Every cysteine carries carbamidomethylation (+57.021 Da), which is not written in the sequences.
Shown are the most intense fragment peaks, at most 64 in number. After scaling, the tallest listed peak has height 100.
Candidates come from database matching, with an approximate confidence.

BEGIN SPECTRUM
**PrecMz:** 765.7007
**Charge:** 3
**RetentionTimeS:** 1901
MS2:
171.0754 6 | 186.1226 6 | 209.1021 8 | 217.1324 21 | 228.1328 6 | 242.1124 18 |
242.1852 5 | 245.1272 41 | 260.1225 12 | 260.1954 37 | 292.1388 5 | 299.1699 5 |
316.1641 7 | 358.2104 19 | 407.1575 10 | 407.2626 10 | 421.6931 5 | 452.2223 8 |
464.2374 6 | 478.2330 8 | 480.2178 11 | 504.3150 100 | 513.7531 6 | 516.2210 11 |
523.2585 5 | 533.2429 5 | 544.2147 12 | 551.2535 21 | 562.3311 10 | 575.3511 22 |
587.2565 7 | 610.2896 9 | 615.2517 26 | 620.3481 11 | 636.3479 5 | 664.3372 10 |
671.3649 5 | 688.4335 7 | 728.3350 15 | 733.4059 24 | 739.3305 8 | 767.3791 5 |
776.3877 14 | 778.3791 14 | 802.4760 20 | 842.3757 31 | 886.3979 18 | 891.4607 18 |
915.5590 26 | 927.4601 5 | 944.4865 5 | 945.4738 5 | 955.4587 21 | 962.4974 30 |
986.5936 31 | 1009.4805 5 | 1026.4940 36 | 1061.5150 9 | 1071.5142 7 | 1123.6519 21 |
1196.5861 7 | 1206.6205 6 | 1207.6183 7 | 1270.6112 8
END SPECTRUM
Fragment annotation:
| m/z | ion |
|---|---|
| 610.2896 | y5 |
| 739.3305 | y6 +E |
| 886.3979 | y7 +F |
| 1071.5142 | y9 +GK |
| 776.3877 | b6 |
| 1061.5150 | b9 +VEG |
Likeliest peptide: RTEFLEVEGYGKFEAYSNR
Certainty: probable, 90%
PTMs: none
Elemental formula: C103H151N27O33
Theoretical neutral mass: 2294.0968 Da
Precursor error: -7.2 ppm
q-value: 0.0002

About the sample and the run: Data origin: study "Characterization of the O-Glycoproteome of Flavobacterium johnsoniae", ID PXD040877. Organism of origin: Flavobacterium johnsoniae UW101. Conditions of this sample: strain: UW101; material: soluble fraction; extract: SDS-PAGE gel bands, trypsin digest. Digest: trypsin. The measurements were made on Orbitrap Fusion Lumos.